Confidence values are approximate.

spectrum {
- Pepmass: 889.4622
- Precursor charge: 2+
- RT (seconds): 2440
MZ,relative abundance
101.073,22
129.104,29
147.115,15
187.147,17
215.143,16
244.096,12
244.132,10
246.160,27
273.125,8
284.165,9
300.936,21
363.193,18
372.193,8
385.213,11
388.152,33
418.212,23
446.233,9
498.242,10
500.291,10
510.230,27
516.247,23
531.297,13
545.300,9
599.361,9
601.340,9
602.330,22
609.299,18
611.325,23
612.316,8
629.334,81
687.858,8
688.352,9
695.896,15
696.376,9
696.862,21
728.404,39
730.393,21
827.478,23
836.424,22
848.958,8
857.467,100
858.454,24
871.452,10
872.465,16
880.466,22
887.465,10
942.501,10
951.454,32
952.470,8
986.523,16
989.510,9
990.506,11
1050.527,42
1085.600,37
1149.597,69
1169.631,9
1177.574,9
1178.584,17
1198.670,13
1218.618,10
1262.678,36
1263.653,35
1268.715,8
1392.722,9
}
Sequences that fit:
1. GSQDKIVVDNIVM[Oxidation]SEK (confidence 0.90)
Theoretical neutral mass: 1776.8928 Da; Precursor error: +9.6 ppm; Intensity explained: 66%; Cleavages seen: 11 of 15; From protein: FMN-binding protein (MX635_08755, A0AAW8RBX1); Location: 295-310; Precursor neutral mass: 1776.910 Da
Interpreted peaks:
857.467 → prec-CH4SO^2
629.334 → b6
1149.597 → y10
1050.527 → y9
728.404 → b7
1085.600 → y10-CH4SO
1262.678 → y11
388.152 → b4
951.454 → y8
129.104 → y1-H2O
510.230 → y4
827.478 → b8
516.247 → b5
611.325 → b6-H2O
880.466 → prec-H2O^2
836.424 → y7
101.073 → Q immonium
363.193 → y3
609.299 → y5
986.523 → y9-CH4SO
695.896 → y12^2
147.115 → y1
244.096 → internal QD
942.501 → b9
244.132 → internal DK
498.242 → b5-H2O
601.340 → a6
446.233 → y4-CH4SO
545.300 → y5-CH4SO
1169.631 → b11
372.193 → internal QDK
1268.715 → b12
273.125 → b3

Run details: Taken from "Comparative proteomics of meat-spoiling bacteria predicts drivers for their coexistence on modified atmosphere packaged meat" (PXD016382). Digestion: trypsin. Note that the data were acquired on Q Exactive HF-X with HCD fragmentation.